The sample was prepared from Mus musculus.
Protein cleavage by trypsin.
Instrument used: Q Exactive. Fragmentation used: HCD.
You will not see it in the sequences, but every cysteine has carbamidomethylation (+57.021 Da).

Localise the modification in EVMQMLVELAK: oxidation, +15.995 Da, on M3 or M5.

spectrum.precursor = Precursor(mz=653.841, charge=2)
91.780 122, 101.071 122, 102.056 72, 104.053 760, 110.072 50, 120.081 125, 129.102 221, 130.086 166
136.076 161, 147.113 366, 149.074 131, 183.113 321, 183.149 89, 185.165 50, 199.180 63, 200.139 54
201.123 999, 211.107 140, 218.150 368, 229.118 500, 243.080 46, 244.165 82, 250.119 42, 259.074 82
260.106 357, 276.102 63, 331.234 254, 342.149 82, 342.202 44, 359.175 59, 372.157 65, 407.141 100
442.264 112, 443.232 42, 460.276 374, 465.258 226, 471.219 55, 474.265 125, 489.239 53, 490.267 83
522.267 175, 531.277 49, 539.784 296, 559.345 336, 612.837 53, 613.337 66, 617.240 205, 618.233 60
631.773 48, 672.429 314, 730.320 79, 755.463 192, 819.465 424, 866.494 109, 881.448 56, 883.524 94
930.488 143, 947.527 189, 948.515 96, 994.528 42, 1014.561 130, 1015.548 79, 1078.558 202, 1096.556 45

The modification is assigned to M5: EVMQM(+15.99)LVELAK. The modification must be on M5, not on M3, to fit y8²⁺ at 474.265, y7 at 819.465 and y8 at 947.527.

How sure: near certain
Annotation: 201.123 = a2 | 104.053 = Imm-M | 229.118 = b2 | 819.465 = y7 | 460.276 = y4 | 218.150 = y2 | 147.113 = y1 | 260.106 = internal MQ | 559.345 = y5 | 672.429 = y6 | 539.784 = y9²⁺ | 331.234 = y3 | 465.258 = y8-H2O²⁺ | 129.102 = y1-H2O | 617.240 = b5-H2O | 1078.558 = y9 | 755.463 = y7-CH4SO | 947.527 = y8 | 130.086 = y1-NH3 | 930.488 = y8-NH3 | 211.107 = b2-H2O | 1014.561 = y9-CH4SO | 474.265 = y8²⁺ | 101.071 = Imm-Q | 442.264 = y4-H2O | 407.141 = internal MQM(+15.99) | 883.524 = y8-CH4SO | 342.149 = b3-H2O | 730.320 = b6-H2O | 102.056 = a1 | 276.102 = internal QM(+15.99) | 359.175 = internal VMQ | 200.139 = y2-H2O | 489.239 = internal M(+15.99)LVE | 531.277 = y9-NH3²⁺ | 342.202 = internal LVE